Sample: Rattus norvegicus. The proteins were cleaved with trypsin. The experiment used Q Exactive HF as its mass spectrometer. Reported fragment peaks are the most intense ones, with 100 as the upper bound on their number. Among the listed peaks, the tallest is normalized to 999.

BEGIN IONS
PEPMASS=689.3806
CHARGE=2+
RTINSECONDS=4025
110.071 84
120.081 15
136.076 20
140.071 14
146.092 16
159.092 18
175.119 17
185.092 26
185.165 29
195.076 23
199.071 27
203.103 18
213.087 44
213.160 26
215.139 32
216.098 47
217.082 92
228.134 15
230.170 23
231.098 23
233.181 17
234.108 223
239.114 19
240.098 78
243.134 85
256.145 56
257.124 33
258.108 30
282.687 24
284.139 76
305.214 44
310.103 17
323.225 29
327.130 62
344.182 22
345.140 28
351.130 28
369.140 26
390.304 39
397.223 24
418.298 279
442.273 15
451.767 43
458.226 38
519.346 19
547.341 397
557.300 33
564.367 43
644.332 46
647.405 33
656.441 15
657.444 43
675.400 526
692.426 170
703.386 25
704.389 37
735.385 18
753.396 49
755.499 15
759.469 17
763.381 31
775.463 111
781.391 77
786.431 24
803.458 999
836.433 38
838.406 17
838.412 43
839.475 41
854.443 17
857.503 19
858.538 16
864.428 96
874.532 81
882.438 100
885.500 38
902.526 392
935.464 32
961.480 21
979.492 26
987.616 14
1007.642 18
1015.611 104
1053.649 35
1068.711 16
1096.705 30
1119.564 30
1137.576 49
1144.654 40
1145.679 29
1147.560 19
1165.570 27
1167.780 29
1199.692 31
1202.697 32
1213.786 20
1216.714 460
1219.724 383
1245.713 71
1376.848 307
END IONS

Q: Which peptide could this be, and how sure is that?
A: [+304.2071]-LEQQVLETN (confidence 0.99)

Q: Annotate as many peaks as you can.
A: b4+ (803.458), b3+ (675.400), b2+ (547.341), b5+ (902.526), b1+ (418.298), y2+ (234.108), a4+ (775.463), b6+ (1015.611), y2-NH3+ (217.082), LE internal (243.134), a5+ (874.532), EQ-H2O internal (240.098), y2-H2O+ (216.098), whole tag (305.214), ET-H2O internal (213.087), b7+ (1144.654), a1+ (390.304), y4-H2O+ (458.226), b5-NH3+ (885.500), a3+ (647.405), QQ internal (257.124), LE-CO internal (215.139), EQ internal (258.108), VL-CO internal (185.165), y3-H2O+ (345.140), VL internal (213.160), b4-NH3+ (786.431), ET internal (231.098), LET internal (344.182), a2+ (519.346), ET-CO internal (203.103), QV internal (228.134), a6+ (987.616)

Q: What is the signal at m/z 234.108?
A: That's y2+ at m/z 234.108, in other words the last 2 residues (TN), charge 1+.

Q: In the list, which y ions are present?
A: y2.

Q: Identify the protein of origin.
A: Glutaredoxin-like protein (C18h5orf63, A0ABK0L350), residues 154 to 162.